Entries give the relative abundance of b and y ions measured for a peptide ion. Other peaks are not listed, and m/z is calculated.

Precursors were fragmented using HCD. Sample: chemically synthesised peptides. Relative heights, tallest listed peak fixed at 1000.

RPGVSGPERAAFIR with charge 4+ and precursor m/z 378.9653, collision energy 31
	175.119[290] = y1
	249.145[50] = b5^2
	254.161[190] = b2
	277.656[20] = b6^2
	288.203[60] = y2
	311.183[1000] = b3
	320.519[300] = y8^3
	339.526[20] = y9^3
	367.227[150] = y6^2
	409.219[10] = b12^3
	410.251[370] = b4
	420.567[20] = y12^3
	431.748[300] = y7^2
	435.271[100] = y3
	480.275[830] = y8^2
	497.283[50] = b5
	506.309[50] = y4
	508.785[710] = y9^2
	552.301[950] = y10^2
	554.305[50] = b6
	577.346[110] = y5
	630.346[30] = y12^2

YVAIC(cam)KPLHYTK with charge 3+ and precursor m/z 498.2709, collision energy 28
	147.113[40] = y1
	248.160[40] = y2
	263.139[150] = b2
	334.176[30] = b3
	411.224[50] = y3
	523.776[170] = y8^2
	548.283[20] = y4
	580.318[110] = y9^2
	615.837[1000] = y10^2
	665.371[160] = y11^2
	758.420[140] = y6
	886.515[40] = y7
	1046.545[50] = y8

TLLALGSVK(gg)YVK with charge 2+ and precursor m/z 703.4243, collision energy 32
	147.113[100] = y1
	215.139[770] = b2
	246.181[40] = y2
	328.223[440] = b3
	399.260[280] = b4
	409.245[100] = y3
	447.756[10] = y7^2
	504.298[100] = y8^2
	512.344[30] = b5
	539.816[20] = y9^2
	569.366[10] = b6
	596.358[50] = y10^2
	651.382[180] = y4
	750.451[90] = y5
	837.483[170] = y6
	894.504[1000] = y7
	1007.588[590] = y8
	1078.625[580] = y9
	1191.710[290] = y10

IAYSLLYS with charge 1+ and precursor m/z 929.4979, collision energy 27
	185.128[80] = b2
	269.113[100] = y2
	348.192[120] = b3
	435.224[450] = b4
	548.308[1000] = b5
	661.392[330] = b6
	824.455[90] = b7

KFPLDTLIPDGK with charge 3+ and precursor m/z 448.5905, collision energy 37
	147.113[120] = y1
	204.134[750] = y2
	208.611[100] = y4^2
	276.171[70] = b2
	319.161[340] = y3
	373.223[30] = b3
	416.214[1000] = y4
	486.307[60] = b4
	513.305[20] = b9^2
	529.298[190] = y5
	601.334[100] = b5
	642.382[30] = y6
	702.382[80] = b6
	815.466[50] = b7